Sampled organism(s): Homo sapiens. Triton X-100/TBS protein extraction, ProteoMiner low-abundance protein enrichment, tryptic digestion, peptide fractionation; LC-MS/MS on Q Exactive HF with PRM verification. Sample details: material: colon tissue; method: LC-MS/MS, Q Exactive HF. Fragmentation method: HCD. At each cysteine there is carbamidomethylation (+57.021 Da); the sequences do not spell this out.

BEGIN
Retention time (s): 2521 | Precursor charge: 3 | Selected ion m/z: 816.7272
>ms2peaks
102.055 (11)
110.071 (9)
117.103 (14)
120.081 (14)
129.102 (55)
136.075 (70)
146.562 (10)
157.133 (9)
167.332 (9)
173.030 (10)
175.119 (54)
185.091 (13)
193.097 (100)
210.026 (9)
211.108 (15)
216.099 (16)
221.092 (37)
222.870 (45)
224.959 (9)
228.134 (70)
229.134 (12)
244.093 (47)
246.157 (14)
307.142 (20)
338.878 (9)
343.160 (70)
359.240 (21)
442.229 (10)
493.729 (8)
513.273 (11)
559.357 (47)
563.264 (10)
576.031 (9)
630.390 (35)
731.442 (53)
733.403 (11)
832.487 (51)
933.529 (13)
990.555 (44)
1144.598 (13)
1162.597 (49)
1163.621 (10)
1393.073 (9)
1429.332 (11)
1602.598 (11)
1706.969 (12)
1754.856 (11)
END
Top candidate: VQDVANNTNEEAGDGTTTATVLAR at M+1
Probability correct: 90%
Modified residues: none
Chemical formula: C98H163N31O42
Calculated monoisotopic mass: 2446.1572 Da
Explained intensity: 54%
Protein's organism: Homo sapiens
Peak assignments:
y1 175.119
y2 246.157
y3 359.240
y5 559.357
y6 630.390
y7 731.442
y8 832.487
y9 933.529
y10 990.555
y12 1162.597
b2 228.134
b3 343.160
b4 442.229
b5 513.273
y2-NH3 229.134
y12-H2O 1144.598
b2-NH3 211.108
internal NT 216.099
internal QD 244.093
imm E 102.055